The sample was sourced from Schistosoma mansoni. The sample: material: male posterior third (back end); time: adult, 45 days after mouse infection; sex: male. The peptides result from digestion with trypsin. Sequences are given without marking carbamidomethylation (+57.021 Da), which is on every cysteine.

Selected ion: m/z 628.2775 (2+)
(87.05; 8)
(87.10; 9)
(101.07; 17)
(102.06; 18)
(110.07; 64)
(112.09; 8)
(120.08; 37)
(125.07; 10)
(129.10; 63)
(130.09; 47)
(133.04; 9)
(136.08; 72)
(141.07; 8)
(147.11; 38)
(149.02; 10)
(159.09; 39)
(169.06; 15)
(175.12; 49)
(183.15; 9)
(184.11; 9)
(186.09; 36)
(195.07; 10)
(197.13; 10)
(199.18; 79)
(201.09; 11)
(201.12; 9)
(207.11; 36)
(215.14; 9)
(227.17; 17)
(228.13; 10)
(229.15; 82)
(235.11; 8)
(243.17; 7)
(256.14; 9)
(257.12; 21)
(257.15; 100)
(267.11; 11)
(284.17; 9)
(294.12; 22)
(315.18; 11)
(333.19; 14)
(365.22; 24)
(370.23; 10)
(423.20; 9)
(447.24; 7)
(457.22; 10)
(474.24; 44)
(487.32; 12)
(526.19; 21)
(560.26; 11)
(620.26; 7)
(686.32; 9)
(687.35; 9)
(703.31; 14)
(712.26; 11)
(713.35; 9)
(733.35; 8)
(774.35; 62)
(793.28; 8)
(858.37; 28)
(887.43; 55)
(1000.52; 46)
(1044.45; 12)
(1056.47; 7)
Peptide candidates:
1. NPWGDSHEWK | 0.99
PTMs: none
Monoisotopic mass: 1254.5418 Da
Intensity explained: 24%
Cleavages seen: 5 of 9
Neutral mass: 1254.540 Da
Stretches of unproven order: N1-P2, G4-D5, S6-E8
Peak labels:
mz,ion
87.05,a1
102.06,imm. E
110.07,imm. H
129.10,y1-H2O
130.09,y1-NH3
147.11,y1
159.09,imm. W
184.11,a2
195.07,b2-NH3
333.19,y2
686.32,y5
858.37,y7
1044.45,y8